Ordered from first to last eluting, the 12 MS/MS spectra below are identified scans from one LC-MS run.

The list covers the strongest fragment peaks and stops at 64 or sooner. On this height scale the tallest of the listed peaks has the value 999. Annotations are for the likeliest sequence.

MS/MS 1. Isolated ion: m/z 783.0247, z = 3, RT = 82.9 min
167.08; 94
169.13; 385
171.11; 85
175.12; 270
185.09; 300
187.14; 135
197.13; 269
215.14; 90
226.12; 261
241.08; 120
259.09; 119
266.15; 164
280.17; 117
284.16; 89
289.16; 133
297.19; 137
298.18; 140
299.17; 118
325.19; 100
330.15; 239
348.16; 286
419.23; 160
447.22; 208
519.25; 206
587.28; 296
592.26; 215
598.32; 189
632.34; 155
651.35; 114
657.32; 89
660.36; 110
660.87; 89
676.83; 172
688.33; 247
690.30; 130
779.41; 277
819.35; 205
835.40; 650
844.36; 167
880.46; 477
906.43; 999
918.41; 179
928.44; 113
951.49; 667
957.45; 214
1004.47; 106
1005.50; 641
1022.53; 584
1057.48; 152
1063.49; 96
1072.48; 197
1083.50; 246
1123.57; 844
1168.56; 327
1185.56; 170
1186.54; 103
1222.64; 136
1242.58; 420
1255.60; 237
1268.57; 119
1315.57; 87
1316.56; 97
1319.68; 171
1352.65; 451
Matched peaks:
y1: 175.12
y5: 690.30
y6: 819.35
y7: 918.41
b8: 928.44
b9: 1057.48
b10: 1186.54
b11: 1315.57
Suggested sequence: AAREELEEEEELVEEEEQR isolated at M+1 (very likely)
Mods: none | Bonds covered: 8 of 18 | From protein: Pleckstrin homology domain-containing family G member 3 (Plekhg3, Q4VAC9) | Neutral mass: 2346.052 Da (M+1 peak) | Order taken from the database: A1-E8, E15-Q18

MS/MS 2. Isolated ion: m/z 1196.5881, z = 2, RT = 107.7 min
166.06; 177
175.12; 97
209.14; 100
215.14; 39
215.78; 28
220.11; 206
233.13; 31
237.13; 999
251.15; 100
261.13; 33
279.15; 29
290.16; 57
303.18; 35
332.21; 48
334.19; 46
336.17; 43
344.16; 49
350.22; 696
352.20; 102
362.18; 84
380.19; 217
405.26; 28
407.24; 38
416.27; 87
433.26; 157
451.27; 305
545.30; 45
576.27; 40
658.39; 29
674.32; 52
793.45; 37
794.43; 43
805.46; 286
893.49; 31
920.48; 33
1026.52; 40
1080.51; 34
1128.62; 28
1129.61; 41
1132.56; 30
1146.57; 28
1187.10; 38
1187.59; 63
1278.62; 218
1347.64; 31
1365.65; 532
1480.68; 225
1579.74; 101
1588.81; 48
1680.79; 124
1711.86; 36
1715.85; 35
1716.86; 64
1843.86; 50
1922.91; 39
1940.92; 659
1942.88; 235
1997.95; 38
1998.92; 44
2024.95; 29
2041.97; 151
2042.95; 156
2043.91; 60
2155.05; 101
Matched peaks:
y1: 175.12
a2: 209.14
int. LT: 215.14
int. PY-CO: 233.13
b2: 237.13
int. HL: 251.15
int. PY: 261.13
y2: 303.18
b3-H2O: 332.21
int. HLT-H2O: 334.19
b3: 350.22
int. HLT: 352.20
b4-H2O: 433.26
b4: 451.27
y4: 545.30
int. PYTVD: 576.27
y5: 658.39
y11-H2O++: 674.32
b7-H2O: 794.43
y6: 805.46
b8-H2O: 893.49
y7: 920.48
b9: 1026.52
y8: 1080.51
y10: 1278.62
y11-H2O: 1347.64
y11: 1365.65
y12: 1480.68
y13: 1579.74
y14: 1680.79
y15: 1843.86
y16-H2O: 1922.91
y16: 1940.92
y17: 2041.97
y18: 2155.05
Suggested sequence: VHLTPYTVDSPTC(cam)DFLELQR isolated at M+1 (near certain)
Mods: carbamidomethylation on C13 | Bonds covered: 16 of 19 | From protein: Cell cycle and apoptosis regulator protein 2 (Ccar2, Q8VDP4) | Neutral mass: 2391.162 Da (M+1 peak) | Order taken from the database: V1-H2, P11-T12, E17-L18

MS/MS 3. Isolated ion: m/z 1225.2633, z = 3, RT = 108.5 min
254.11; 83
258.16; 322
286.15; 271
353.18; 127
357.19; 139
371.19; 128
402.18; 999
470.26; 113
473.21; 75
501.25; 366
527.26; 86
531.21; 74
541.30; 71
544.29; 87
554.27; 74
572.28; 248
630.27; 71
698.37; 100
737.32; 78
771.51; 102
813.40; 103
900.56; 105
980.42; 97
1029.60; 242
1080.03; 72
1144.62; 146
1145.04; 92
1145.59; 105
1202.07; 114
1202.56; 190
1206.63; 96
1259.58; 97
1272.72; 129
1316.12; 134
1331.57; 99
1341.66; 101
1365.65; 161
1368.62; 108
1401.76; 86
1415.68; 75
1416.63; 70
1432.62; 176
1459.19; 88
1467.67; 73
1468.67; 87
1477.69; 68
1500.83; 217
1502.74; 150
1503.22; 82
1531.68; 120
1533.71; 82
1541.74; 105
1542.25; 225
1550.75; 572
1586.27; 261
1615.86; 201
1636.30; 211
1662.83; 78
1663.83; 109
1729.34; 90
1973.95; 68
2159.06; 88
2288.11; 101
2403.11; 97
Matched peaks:
int. WV-CO: 258.16
int. WV: 286.15
int. WVA: 357.19
int. PSSV: 371.19
b3: 402.18
int. PSSVV: 470.26
b4: 501.25
a5: 544.29
b5-H2O: 554.27
b5: 572.28
y6: 771.51
y7: 900.56
y8: 1029.60
y18++: 1080.03
y9: 1144.62
y20++: 1202.07
y20++ 13C: 1202.56
y21++: 1259.58
y10: 1272.72
y22++: 1316.12
y23++: 1365.65
y11: 1401.76
y12: 1500.83
y27-H2O++: 1541.74
y27-NH3++: 1542.25
y27++: 1550.75
y28++: 1586.27
y13: 1615.86
y16: 1973.95
y18: 2159.06
y19: 2288.11
y20: 2403.11
Suggested sequence: SQWVAPSSVVLDDEGQNEDDVEKDEERELLLK isolated at M+2 (near certain)
Mods: none | Bonds covered: 18 of 31 | From protein: Exosome complex exonuclease RRP44 (Dis3, Q9CSH3) | Neutral mass: 3672.768 Da (M+2 peak) | Order taken from the database: S1-W3, P6-V9, G15-Q16, N17-D19, R27-K32

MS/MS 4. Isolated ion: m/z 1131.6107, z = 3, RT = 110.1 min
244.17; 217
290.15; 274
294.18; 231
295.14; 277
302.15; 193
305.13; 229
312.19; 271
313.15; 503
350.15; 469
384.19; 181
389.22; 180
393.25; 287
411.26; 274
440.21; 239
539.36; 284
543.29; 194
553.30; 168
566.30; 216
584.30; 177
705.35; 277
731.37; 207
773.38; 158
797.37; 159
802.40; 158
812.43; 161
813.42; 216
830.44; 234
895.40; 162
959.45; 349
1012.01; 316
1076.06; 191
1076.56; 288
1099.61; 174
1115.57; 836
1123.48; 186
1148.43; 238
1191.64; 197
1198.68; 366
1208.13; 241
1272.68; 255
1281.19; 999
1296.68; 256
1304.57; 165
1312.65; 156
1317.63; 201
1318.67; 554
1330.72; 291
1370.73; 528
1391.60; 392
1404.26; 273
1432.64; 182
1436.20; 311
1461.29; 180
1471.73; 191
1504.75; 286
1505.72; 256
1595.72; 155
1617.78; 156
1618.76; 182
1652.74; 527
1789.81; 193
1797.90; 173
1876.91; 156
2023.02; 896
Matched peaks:
int. PLT-H2O: 294.18
int. PNT-H2O: 295.14
int. PLT: 312.19
int. PNT: 313.15
b4: 384.19
int. VPLT: 411.26
int. PLTVK: 539.36
b6-H2O: 566.30
b6: 584.30
b7: 731.37
b8-H2O: 812.43
b8-NH3: 813.42
b8: 830.44
y20++: 1012.01
y21++: 1076.06
y21++ 13C: 1076.56
y10: 1099.61
y11: 1198.68
y25-NH3++: 1272.68
y25++: 1281.19
y12-NH3: 1296.68
y26++: 1330.72
y13: 1370.73
y27++: 1404.26
y18: 1797.90
y20: 2023.02
Suggested sequence: APNTSLFVPLTVKPQGPSADGDVGAELTRPLDK isolated at M+2 (very likely)
Mods: none | Bonds covered: 10 of 32 | From protein: ATP-dependent RNA helicase SUPV3L1, mitochondrial (Supv3l1, Q80YD1) | Neutral mass: 3391.810 Da (M+2 peak) | Order taken from the database: A1-T4, S5-L6, P9-V12, P14-Q15, G16-D20, G21-D22, G24-K33

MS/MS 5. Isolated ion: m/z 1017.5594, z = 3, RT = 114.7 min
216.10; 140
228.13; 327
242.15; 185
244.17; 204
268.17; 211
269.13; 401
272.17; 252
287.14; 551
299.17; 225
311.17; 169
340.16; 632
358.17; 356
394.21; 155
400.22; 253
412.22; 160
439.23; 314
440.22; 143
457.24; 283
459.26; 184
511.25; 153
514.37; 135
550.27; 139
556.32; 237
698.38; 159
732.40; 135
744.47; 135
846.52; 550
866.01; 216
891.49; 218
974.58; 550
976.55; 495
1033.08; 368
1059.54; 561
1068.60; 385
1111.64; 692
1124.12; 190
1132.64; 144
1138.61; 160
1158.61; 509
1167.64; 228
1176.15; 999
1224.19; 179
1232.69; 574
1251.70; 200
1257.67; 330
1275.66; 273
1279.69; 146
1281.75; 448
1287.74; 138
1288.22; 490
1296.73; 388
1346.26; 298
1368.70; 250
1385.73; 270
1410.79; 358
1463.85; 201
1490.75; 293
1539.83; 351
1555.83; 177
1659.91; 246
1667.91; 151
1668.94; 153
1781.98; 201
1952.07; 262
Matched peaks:
int. SQ: 216.10
int. VQ: 228.13
int. QI: 242.15
b3-H2O: 269.13
b3: 287.14
int. AVQ: 299.17
b4-H2O: 340.16
b4: 358.17
int. QTAV: 400.22
b5-H2O: 439.23
b5-NH3: 440.22
b5: 457.24
y4: 514.37
y9++: 556.32
b7: 698.38
y7: 846.52
y15++: 891.49
y8: 974.58
y17++: 976.55
y18++: 1033.08
y19++: 1068.60
y9: 1111.64
y20-NH3++: 1124.12
y20++: 1132.64
y21-NH3++: 1167.64
y21++: 1176.15
y22-NH3++: 1224.19
y22++: 1232.69
y11: 1281.75
y23-NH3++: 1288.22
y23++: 1296.73
y24++: 1346.26
y12: 1410.79
y13: 1539.83
y14: 1667.91
y15: 1781.98
y17: 1952.07
Suggested sequence: GQTAVQISQALGLNKEEGIHQGFQLLLR isolated at M+2 (near certain)
Mods: none | Bonds covered: 18 of 27 | From protein: Leukocyte elastase inhibitor (Serpinb9, O08797) | Neutral mass: 3049.656 Da (M+2 peak) | Order taken from the database: G1-T3, G12-L13, G18-I19, G22-Q24, L25-R28

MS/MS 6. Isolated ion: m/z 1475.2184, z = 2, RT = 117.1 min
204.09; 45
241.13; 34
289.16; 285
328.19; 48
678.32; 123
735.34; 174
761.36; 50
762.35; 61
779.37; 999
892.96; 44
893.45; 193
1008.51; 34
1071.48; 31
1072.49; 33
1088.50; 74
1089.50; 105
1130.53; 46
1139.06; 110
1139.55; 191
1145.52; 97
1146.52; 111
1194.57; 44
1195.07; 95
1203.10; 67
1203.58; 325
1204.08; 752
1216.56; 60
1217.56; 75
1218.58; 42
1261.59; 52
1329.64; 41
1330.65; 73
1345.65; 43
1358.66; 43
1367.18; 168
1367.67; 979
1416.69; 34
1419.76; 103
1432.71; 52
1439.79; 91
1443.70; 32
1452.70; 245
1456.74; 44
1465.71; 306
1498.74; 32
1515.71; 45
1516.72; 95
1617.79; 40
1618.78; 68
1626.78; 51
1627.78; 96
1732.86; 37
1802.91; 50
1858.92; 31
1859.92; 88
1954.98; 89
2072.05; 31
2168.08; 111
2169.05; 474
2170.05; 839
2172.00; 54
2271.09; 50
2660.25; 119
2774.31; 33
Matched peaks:
y3: 289.16
b3: 328.19
y6: 678.32
y7-H2O: 761.36
y7-NH3: 762.35
y7: 779.37
y17++: 892.96
b16-NH3++: 893.45
y10-NH3: 1071.48
y10-NH3 13C: 1072.49
y10: 1088.50
y10 13C: 1089.50
y21-NH3++: 1130.53
y21++: 1139.06
y21++ 13C: 1139.55
y11: 1145.52
y11 13C: 1146.52
y22-H2O++: 1194.57
y22-NH3++: 1195.07
y22++: 1203.58
y22++ 13C: 1204.08
y12: 1216.56
y12 13C: 1217.56
y13: 1329.64
y13 13C: 1330.65
b25++: 1358.66
y25++: 1367.18
b12: 1432.71
precursor-NH3++: 1465.71
y15: 1515.71
y15 13C: 1516.72
b14: 1618.78
b16: 1802.91
b17: 1859.92
b20: 2169.05
b20 13C: 2170.05
Suggested sequence: VDLVDEN(deam)FTELRGEIAGPPDTPYEGGR isolated at M+2 (very likely)
Mods: deamidation on N7 | Bonds covered: 14 of 26 | From protein: Ubiquitin-conjugating enzyme E2 K (Ube2k, P61087) | Neutral mass: 2948.422 Da (M+2 peak) | Order taken from the database: V1-D2, V4-D5, N7-E10, L11-R12, G13-E14, P18-D20, P22-E24, G26-R27

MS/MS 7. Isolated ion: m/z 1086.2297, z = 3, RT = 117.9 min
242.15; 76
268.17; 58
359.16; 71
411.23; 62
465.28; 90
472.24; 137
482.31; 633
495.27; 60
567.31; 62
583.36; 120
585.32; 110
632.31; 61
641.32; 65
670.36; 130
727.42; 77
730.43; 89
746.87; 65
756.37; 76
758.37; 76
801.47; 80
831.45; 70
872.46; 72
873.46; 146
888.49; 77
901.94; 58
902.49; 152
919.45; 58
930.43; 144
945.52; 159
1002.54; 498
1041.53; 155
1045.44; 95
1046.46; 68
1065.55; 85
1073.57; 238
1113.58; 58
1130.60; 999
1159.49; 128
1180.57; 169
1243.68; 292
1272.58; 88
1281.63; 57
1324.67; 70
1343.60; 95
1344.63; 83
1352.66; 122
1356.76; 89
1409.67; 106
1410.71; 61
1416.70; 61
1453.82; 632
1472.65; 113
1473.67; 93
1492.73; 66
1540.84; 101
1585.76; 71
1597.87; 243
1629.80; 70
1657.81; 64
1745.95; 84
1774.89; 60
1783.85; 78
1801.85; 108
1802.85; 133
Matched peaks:
int. LGA: 242.15
y4-NH3: 465.28
y4: 482.31
b5: 495.27
y5: 583.36
b13-H2O++: 632.31
b13++: 641.32
y14-NH3++: 670.36
y15++: 727.42
y6: 730.43
b16-H2O++: 746.87
y7: 801.47
b9: 831.45
y8: 888.49
b10: 902.49
y9: 945.52
y10: 1002.54
b11: 1065.55
y11: 1073.57
y12-NH3: 1113.58
y12: 1130.60
b12: 1180.57
y13: 1243.68
b13: 1281.63
a14: 1324.67
b14: 1352.66
y14: 1356.76
b15: 1409.67
y15: 1453.82
b16-H2O: 1492.73
y16: 1540.84
y17: 1597.87
a17: 1629.80
b17: 1657.81
b19-H2O: 1783.85
b19: 1801.85
b19 13C: 1802.85
Suggested sequence: GPSPRPPAAAYDTAGTFGSPLLGAGGSAFTPPLR isolated at M+2 (near certain)
Mods: none | Bonds covered: 22 of 33 | From protein: RelA-associated inhibitor (Ppp1r13l, Q5I1X5) | Neutral mass: 3255.667 Da (M+2 peak) | Order taken from the database: G1-R5, P6-A9, T16-F17, P31-R34

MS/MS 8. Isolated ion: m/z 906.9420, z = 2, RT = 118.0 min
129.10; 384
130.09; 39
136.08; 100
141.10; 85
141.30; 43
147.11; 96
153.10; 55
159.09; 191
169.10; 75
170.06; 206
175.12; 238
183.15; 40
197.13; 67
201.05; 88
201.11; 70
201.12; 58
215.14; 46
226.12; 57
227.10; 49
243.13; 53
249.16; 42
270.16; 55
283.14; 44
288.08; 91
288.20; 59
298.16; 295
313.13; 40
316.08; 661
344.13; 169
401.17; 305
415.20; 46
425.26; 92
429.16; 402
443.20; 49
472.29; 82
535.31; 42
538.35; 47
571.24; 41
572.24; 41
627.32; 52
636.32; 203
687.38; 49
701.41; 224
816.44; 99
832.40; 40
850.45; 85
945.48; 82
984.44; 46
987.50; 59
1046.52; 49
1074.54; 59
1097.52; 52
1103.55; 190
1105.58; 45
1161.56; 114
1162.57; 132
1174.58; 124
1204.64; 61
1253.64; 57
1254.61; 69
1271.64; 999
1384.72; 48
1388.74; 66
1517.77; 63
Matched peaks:
Y immonium: 136.08
int. PA-CO: 141.10
int. PA: 169.10
y1: 175.12
b2: 201.05
int. PAG: 226.12
a3: 288.08
y2: 288.20
b3: 316.08
a4: 401.17
y3: 425.26
b4: 429.16
y4: 538.35
int. PAGTED: 571.24
y11-H2O++: 627.32
y11++: 636.32
y5: 701.41
y6: 816.44
y7: 945.48
y8: 1046.52
y9: 1103.55
y10: 1174.58
y11-H2O: 1253.64
y11-NH3: 1254.61
y11: 1271.64
y12: 1384.72
Suggested sequence: (fo)-GDDLLPAGTEDYIHIR (very likely)
Mods: formylation on the N-terminus | Bonds covered: 14 of 15 | Neutral mass: 1811.869 Da | Order taken from the database: G1-D2

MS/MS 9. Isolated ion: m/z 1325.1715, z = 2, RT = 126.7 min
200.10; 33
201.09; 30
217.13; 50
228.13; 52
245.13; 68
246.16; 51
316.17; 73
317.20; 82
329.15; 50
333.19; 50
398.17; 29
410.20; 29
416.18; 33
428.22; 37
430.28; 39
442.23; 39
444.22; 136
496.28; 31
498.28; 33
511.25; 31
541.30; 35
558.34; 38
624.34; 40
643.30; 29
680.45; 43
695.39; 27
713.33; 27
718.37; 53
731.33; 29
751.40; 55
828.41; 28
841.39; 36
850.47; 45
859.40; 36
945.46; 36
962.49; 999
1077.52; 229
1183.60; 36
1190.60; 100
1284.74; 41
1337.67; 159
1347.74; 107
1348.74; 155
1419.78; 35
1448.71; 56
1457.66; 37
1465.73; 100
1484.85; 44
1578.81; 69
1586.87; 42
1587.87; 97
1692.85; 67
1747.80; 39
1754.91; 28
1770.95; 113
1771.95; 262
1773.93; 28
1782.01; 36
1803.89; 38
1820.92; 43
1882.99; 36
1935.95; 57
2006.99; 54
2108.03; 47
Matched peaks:
int. GAA: 200.10
int. AE: 201.09
int. PF-CO: 217.13
b3: 228.13
int. PF: 245.13
y2: 246.16
y3: 317.20
int. GAAE: 329.15
b5-H2O: 410.20
int. TADQ: 416.18
b5: 428.22
y4: 430.28
b6: 541.30
y5: 558.34
b7-H2O: 624.34
y6: 718.37
b9: 828.41
y8-NH3: 945.46
y8: 962.49
y9: 1077.52
b12: 1183.60
y10: 1190.60
y11: 1337.67
y12-NH3: 1448.71
y12: 1465.73
y13: 1578.81
y14: 1692.85
y15-NH3: 1803.89
y15: 1820.92
y16: 1935.95
y17: 2006.99
y18: 2108.03
Suggested sequence: VGAAELTADQNLQFIDPFC(cam)QIAAR isolated at M+1 (very likely)
Mods: carbamidomethylation on C19 | Bonds covered: 18 of 23 | From protein: Ribosomal RNA processing protein 1 homolog A (Rrp1, P56183) | Neutral mass: 2648.328 Da (M+1 peak) | Order taken from the database: V1-A3, A4-E5, P17-F18, A23-R24

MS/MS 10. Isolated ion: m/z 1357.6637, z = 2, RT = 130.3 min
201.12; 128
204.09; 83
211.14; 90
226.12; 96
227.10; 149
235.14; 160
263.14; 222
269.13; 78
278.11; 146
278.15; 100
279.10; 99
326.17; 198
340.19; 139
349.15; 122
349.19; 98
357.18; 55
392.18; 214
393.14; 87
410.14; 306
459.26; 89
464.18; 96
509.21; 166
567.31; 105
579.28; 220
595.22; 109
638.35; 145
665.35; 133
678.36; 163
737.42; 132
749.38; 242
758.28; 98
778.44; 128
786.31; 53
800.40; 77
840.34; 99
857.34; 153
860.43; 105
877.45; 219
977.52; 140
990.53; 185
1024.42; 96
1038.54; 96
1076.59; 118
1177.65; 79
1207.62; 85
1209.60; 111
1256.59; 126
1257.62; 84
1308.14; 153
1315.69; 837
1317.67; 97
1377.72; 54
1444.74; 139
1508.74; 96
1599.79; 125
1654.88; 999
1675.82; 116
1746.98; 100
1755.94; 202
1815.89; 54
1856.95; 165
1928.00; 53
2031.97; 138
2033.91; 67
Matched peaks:
int. VT: 201.12
int. PL: 211.14
int. EP: 227.10
a2: 235.14
b2: 263.14
int. YN: 278.11
y2: 278.15
int. DY: 279.10
int. PEV: 326.17
int. PLE: 340.19
int. YNA: 349.15
y3: 349.19
int. DYN: 393.14
int. YMD: 410.14
int. DYNA: 464.18
b4: 509.21
int. PEVIQ: 567.31
y5: 579.28
int. PEVIQA: 638.35
int. PLEPEV: 665.35
y6: 678.36
y7: 749.38
b6: 786.31
b7: 857.34
y8-NH3: 860.43
y8: 877.45
y9: 990.53
y12: 1315.69
y13: 1444.74
y15: 1654.88
y16: 1755.94
y17: 1856.95
y18: 1928.00
Suggested sequence: VYMDYNATTPLEPEVIQAVTEAMK isolated at M+1 (near certain)
Mods: none | Bonds covered: 15 of 23 | From protein: Selenocysteine lyase (Scly, Q9JLI6) | Neutral mass: 2713.313 Da (M+1 peak) | Order taken from the database: V1-Y2, M3-D4, Y5-N6, P10-L11, P13-V15, T20-E21, M23-K24

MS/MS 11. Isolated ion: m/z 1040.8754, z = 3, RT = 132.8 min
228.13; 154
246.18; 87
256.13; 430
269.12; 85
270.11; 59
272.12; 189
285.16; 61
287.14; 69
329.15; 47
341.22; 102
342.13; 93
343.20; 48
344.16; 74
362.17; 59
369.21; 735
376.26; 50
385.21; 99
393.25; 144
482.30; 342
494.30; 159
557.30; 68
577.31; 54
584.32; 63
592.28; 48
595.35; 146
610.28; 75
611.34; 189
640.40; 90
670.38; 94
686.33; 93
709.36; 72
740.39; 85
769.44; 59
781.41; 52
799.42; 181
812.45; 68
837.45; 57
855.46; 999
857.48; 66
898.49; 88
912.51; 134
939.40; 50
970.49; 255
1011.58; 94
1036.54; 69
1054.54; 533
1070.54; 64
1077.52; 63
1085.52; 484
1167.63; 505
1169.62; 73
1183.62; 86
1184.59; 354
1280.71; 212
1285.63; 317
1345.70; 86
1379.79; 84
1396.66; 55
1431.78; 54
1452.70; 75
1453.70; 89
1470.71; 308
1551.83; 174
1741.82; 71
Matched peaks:
a2: 228.13
y2: 246.18
b2: 256.13
int. GQT-H2O: 269.12
int. VGD: 272.12
int. VGQ: 285.16
int. GQT: 287.14
int. GDVG: 329.15
a3: 341.22
int. PYT-H2O: 344.16
int. PYT: 362.17
b3: 369.21
int. LVGD: 385.21
y3: 393.25
b4: 482.30
y4: 494.30
b10++: 584.32
y5: 595.35
int. PYTTF: 610.28
b5: 611.34
int. PYTTFV: 709.36
b6: 740.39
y7-H2O: 837.45
y7: 855.46
y8: 970.49
b9-H2O: 1036.54
b9: 1054.54
y9: 1085.52
b10: 1167.63
y10: 1184.59
b11: 1280.71
y11: 1285.63
b12: 1379.79
y12-NH3: 1396.66
y13-H2O: 1452.70
y13-NH3: 1453.70
y13: 1470.71
b14: 1551.83
y16: 1741.82
Suggested sequence: (fo)-NIILEEGKEILVGDVGQTVDDPYTTFVK (very likely)
Mods: formylation on the N-terminus | Bonds covered: 20 of 27 | From protein: Cofilin-1 (Cfl1, P18760) | Neutral mass: 3119.604 Da | Order taken from the database: N1-I2, G7-E9, G13-D14, G16-Q17, P22-Y23, V27-K28

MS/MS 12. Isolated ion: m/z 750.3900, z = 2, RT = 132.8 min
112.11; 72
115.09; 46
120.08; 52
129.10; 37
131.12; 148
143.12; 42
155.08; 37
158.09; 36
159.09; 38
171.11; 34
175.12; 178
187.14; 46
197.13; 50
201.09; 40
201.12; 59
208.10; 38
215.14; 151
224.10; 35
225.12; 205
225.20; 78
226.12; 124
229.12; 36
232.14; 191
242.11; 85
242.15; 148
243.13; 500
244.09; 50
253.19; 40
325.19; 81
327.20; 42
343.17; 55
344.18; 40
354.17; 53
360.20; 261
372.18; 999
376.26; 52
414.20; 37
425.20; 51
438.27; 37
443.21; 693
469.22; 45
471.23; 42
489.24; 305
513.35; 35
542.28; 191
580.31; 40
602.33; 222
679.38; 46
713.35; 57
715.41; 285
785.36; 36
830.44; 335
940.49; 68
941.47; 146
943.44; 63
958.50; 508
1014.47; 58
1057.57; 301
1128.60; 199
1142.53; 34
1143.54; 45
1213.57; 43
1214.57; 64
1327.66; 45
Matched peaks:
int. AV-CO: 143.12
y1-NH3: 158.09
int. AV: 171.11
y1: 175.12
int. EA: 201.09
int. DL-CO: 201.12
a2: 215.14
b2-H2O: 225.12
int. DL: 229.12
y2: 232.14
b2: 243.13
int. QD: 244.09
a3: 344.18
b3-H2O: 354.17
y3: 360.20
b3: 372.18
int. AVQD: 414.20
b4-H2O: 425.20
b4: 443.21
y4-H2O: 471.23
y4: 489.24
b5: 542.28
y5: 602.33
y6: 715.41
b7: 785.36
y7: 830.44
y8-H2O: 940.49
y8-NH3: 941.47
y8: 958.50
y9: 1057.57
y10: 1128.60
Suggested sequence: (fo)-TLEAVQDLLEQGR (very likely)
Mods: formylation on the N-terminus | Bonds covered: 11 of 12 | From protein: Fatty acid synthase (Fasn, P19096) | Neutral mass: 1498.765 Da | Order taken from the database: T1-L2

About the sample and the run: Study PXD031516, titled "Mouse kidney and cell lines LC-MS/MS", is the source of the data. Sample from Mus musculus. Experimental condition: genotype: wild type. Digest: trypsin. Fragmentation method: HCD.